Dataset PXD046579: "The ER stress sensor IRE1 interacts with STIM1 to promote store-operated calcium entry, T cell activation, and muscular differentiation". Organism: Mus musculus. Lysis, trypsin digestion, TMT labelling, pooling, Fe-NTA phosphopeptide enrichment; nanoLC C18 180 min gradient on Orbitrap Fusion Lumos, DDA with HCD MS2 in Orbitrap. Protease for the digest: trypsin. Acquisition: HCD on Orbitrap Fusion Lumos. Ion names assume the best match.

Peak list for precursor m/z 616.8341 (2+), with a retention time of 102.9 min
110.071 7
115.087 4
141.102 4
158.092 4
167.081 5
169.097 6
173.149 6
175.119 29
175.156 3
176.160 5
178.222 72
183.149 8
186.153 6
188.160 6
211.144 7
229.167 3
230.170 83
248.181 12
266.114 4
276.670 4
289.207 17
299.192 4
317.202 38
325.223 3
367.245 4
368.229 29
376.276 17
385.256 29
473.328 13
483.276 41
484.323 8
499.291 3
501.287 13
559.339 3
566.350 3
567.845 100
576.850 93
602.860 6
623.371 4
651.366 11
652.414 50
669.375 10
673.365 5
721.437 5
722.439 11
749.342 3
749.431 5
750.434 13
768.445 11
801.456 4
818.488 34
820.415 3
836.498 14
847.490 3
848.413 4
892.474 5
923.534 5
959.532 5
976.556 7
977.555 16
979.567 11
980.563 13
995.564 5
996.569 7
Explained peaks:
int PA-CO	141.102
y1-NH3	158.092
int PA	169.097
y1	175.119
int PL-CO	183.149
int PL	211.144
intact tag	230.170
a1	289.207
b1	317.202
y3-H2O	367.245
y3-NH3	368.229
y3	385.256
b3-H3PO4	483.276
y4	484.323
precursor-H3PO4²⁺	567.845
b5-H3PO4	651.366
y6	652.414
y7-H3PO4	721.437
b5	749.342
b6-H3PO4	750.434
y8-H3PO4	818.488
a6	820.415
b7-H3PO4	847.490
b6	848.413
Putative peptide: (+229.16)-SPS(+79.97)PAVPLR
ID confidence: 0.98
Modified residues: a TMT 6/10/11-plex tag on the N-terminus and phosphorylation on S3 | Chemical formula: C49[13C]4H91N13[15N]O17P | Precursor error: +0.6 ppm | Explained intensity: 55% | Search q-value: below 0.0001 | From protein: Nuclear factor related to kappa-B-binding protein (Nfrkb, Q6PIJ4) | Protein positions: 226-234 | Neutral mass: 1231.654 Da